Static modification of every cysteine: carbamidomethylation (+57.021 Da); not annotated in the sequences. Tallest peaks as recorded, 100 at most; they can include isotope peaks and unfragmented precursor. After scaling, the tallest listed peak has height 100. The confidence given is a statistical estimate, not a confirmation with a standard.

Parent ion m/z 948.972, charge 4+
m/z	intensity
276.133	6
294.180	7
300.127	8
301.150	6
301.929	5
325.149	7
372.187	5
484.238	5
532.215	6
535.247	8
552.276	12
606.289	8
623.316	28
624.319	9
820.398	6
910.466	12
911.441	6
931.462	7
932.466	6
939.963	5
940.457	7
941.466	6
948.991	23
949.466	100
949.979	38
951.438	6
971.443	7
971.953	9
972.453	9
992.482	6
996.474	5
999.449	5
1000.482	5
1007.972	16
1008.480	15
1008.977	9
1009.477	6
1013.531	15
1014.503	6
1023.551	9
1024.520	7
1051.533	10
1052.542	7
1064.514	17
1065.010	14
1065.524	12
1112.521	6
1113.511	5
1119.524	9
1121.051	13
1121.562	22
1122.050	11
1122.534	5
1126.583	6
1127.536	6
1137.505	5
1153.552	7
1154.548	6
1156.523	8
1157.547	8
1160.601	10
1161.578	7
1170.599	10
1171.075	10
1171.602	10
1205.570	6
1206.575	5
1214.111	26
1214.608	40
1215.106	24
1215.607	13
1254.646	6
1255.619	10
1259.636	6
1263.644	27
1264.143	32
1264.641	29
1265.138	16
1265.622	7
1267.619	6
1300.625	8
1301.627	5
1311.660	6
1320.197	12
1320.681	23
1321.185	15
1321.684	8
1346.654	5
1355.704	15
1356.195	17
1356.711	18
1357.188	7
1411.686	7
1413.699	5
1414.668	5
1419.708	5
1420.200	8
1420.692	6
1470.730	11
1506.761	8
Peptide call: (pyro)-QVINNACATQAIVSVLLNCTHQDVHLGETLSEFK [99%]
Modifications: cyclisation to pyroglutamate on the N-terminus; Calculated monoisotopic mass: 3791.8611 Da; Intensity explained: 48%; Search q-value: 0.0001; Taxon: Homo sapiens; Order not fixed by the main ion series: Q1-N5, C7-T9, N18-T20, H21-V24, E28-E32, F33-K34
Explained peaks: 294.18: y2, 910.47: y8, 1023.55: y9, 1160.60: y10, 820.40: y14++, 1007.97: y17++, 1064.51: y18++, 1121.05: y19++, 1170.60: y20++, 1214.11: y21++, 1263.64: y22++, 1320.20: y23++, 1355.70: y24++, 1419.71: y25++, 552.28: b5, 623.32: b6, 1267.62: b12, 1470.73: b27++, 999.45: y17-NH3++, 1112.52: y19-NH3++, 1161.58: y20-H2O++, 1205.57: y21-NH3++, 1254.65: y22-H2O++, 1311.66: y23-NH3++, 535.25: b5-NH3, 606.29: b6-NH3, 1137.51: b11-NH3, 301.15: internal ATQ, 372.19: internal ATQA, 624.32: b6 13C, 1008.48: y17++ 13C, 1008.98: y17++ 13C2, 1009.48: y17++ 13C3, 1065.01: y18++ 13C, 1214.61: y21++ 13C, 1215.11: y21++ 13C2, 1215.61: y21++ 13C3, 1264.14: y22++ 13C, 1264.64: y22++ 13C2, 1265.14: y22++ 13C3, 1356.20: y24++ 13C, 1420.20: y25++ 13C, 1420.69: y25++ 13C2

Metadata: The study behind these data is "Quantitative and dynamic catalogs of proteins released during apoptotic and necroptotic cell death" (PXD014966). Organism of origin: Homo sapiens. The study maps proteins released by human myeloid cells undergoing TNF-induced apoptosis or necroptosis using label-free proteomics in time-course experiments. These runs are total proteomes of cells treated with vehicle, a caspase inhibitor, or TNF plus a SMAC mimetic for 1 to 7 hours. Cleaved with trypsin. MS2 fragmentation method: HCD.